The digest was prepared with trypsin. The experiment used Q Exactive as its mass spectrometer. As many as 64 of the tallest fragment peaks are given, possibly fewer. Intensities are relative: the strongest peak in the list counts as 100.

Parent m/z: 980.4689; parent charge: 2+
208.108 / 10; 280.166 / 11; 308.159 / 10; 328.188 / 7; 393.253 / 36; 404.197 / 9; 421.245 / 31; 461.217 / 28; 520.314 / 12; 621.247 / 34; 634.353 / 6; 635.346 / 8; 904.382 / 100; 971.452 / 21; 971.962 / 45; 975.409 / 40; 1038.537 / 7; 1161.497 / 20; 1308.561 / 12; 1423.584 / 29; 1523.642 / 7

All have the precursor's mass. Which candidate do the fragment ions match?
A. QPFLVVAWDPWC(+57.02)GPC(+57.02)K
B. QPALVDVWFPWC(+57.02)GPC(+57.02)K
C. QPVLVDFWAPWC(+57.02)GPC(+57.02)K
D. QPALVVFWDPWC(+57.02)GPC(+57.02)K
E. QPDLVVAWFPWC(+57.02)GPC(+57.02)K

Best fit: C

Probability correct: 99%
Interpreted peaks: 404.197 -> y3; 461.217 -> y4; 621.247 -> y5; 904.382 -> y7; 975.409 -> y8; 1161.497 -> y9; 1308.561 -> y10; 1423.584 -> y11; 208.108 -> b2-H2O; 308.159 -> b3-NH3; 421.245 -> b4-NH3; 520.314 -> b5-NH3; 634.353 -> b6-H2O; 635.346 -> b6-NH3; 1038.537 -> b9-H2O; 971.452 -> prec-H2O^2; 971.962 -> prec-NH3^2; 328.188 -> int. LVD